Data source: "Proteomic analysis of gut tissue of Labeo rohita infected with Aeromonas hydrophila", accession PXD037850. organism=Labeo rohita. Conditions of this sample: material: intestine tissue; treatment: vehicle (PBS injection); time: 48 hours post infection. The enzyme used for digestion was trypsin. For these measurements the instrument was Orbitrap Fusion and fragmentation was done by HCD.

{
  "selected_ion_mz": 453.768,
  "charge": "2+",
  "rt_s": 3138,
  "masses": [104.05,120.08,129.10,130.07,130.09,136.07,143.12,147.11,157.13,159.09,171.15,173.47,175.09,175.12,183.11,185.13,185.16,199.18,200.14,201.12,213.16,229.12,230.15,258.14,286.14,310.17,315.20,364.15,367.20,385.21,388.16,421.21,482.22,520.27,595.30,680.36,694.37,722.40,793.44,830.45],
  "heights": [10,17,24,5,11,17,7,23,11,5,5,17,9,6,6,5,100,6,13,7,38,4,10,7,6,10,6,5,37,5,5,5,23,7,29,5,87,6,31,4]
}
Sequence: IVVLDGYK
Match probability: 0.99
Elemental formula: C43H71N9O12
Share of listed intensity explained: 70%
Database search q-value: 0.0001
Residues whose order the peaks leave open: none
Marked peaks:
129.10,y(1)-18
130.09,y(1)-17
136.07,immonium Y
147.11,y(1)
185.16,a(2)
201.12,LD-28 internal
213.16,b(2)
229.12,LD internal
286.14,LDG internal
310.17,y(2)
367.20,y(3)
482.22,y(4)
595.30,y(5)
694.37,y(6)
793.44,y(7)